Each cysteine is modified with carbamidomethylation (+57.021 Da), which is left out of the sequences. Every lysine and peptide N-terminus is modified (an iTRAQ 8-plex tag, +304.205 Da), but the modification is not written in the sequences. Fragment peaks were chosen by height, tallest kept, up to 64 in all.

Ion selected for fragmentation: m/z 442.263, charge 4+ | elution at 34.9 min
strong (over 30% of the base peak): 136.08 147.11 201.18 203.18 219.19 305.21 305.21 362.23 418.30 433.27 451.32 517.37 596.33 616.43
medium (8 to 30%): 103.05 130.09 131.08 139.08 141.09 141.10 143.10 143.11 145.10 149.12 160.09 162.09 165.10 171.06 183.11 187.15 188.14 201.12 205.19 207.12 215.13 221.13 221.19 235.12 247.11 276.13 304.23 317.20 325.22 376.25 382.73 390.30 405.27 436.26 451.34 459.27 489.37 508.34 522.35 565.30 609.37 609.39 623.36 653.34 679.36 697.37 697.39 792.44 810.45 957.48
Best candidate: GAYTLVTFSAK
Estimated confidence: 99%
PTMs: only the fixed ones; Formula: C68[13C]14H132N18[15N]2O22; Precursor neutral mass: 1765.023 Da; Order not fixed by the main ion series: V6-F8
Ion assignments:
  136.08 Y immonium
  433.27 b2
  362.23 b1
  451.32 y1
  305.21 tag ion
  596.33 b3
  679.36 b4-H2O
  405.27 a2
  697.39 b4
  522.35 y2
  810.45 b5
  609.39 y3
  792.44 b5-H2O

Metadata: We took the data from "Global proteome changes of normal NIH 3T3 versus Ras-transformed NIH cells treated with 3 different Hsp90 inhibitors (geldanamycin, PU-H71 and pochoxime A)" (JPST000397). The sample analysed here came from Mus musculus. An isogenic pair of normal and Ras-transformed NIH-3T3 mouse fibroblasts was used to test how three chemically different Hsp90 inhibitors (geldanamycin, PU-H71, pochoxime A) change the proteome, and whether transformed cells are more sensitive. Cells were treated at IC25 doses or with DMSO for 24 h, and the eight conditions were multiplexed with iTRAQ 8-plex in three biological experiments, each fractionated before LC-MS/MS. The proteins were cleaved with trypsin. Mass spectrometer: TripleTOF 5600.